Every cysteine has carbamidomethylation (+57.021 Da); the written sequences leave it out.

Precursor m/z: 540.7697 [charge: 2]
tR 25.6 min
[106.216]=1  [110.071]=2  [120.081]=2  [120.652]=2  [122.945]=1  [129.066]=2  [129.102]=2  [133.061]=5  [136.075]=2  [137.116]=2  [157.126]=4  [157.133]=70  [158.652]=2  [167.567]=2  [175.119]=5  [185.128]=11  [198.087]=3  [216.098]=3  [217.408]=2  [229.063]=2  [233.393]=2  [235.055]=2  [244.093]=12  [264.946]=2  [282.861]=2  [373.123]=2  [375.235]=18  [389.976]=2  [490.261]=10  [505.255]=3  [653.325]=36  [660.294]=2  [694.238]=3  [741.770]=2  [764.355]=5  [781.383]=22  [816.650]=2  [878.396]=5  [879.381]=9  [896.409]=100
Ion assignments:
mz,ion
175.12,y1 +R
375.24,y3 +SI
490.26,y4 +D
653.33,y5 +Y
781.38,y6 +Q
896.41,y7 +D
505.26,y8++ +I
185.13,b2 +AI
764.36,y6-NH3
878.40,y7-H2O
879.38,y7-NH3
157.13,a2
216.10,DQ-CO internal
244.09,DQ internal
136.08,imm(Y)
ID: AIDQYDSIR
Confidence in the match: 99%
Modified residues: none
Calculated monoisotopic mass: 1079.5247 Da
Mass error: +0.1 ppm
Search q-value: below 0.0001
Source protein: Uncharacterized protein (Fjoh_2059, A5FI83)
Measured neutral mass: 1079.525 Da

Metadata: Sample from Flavobacterium johnsoniae UW101. Sample conditions: strain: UW101; extract: SDS-PAGE gel bands, trypsin digest. The peptides result from digestion with trypsin. The measurements were made on Orbitrap Fusion Lumos.